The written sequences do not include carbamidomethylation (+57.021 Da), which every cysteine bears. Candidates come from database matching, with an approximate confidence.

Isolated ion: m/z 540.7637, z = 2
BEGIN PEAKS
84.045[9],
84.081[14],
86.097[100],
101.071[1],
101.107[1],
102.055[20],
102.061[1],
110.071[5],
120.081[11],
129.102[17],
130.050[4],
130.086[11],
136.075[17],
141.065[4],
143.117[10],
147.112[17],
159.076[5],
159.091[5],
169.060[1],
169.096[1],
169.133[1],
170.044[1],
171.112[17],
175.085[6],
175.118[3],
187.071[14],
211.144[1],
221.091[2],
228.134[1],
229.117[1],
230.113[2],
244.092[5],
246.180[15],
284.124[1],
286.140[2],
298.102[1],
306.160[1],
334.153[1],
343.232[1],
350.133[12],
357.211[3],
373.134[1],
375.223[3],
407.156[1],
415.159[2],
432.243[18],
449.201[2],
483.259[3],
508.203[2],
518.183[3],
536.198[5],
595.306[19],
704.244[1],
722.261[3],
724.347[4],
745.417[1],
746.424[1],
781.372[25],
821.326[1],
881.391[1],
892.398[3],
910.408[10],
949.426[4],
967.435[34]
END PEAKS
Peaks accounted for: 147.112 y1 | 246.180 y2 | 375.223 y3 | 432.243 y4 | 595.306 y5 | 724.347 y6 | 781.372 y7 | 910.408 y8 | 967.435 y9 | 171.112 b2 | 129.102 y1-H2O | 130.086 y1-NH3 | 357.211 y3-H2O | 892.398 y8-H2O | 949.426 y9-H2O | 143.117 a2 | 159.076 internal-GE-CO | 169.060 internal-GE-H2O | 187.071 internal-GE | 221.091 internal-YG | 229.117 internal-EV | 244.092 internal-GEG | 286.140 internal-GEV | 350.133 internal-GEY | 373.134 internal-GEGE | 407.156 internal-GEYG | 449.201 internal-YGEV | 84.045 imm. E-H2O | 84.081 imm. K-NH3 | 86.097 imm. L/I | 101.107 imm. K | 102.055 imm. E | 136.075 imm. Y
Top candidate: LGEGEYGEVK - 0.99
Modifications: none
Precursor error: -0.6 ppm
Intensity explained: 84%
Bond coverage: 9 of 9
Measured neutral mass: 1079.513 Da
Residues whose order the peaks leave open: none

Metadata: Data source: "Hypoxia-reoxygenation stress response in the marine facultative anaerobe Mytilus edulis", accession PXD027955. The analysed material came from Mytilus edulis. Recorded for this sample: material: digestive gland mitochondria; extract: phosphoprotein enrichment; treatment: hypoxia-reoxygenation (10 min anoxia, 15 min reoxygenation). Proteins were proteolysed with trypsin. Data were collected on Q Exactive.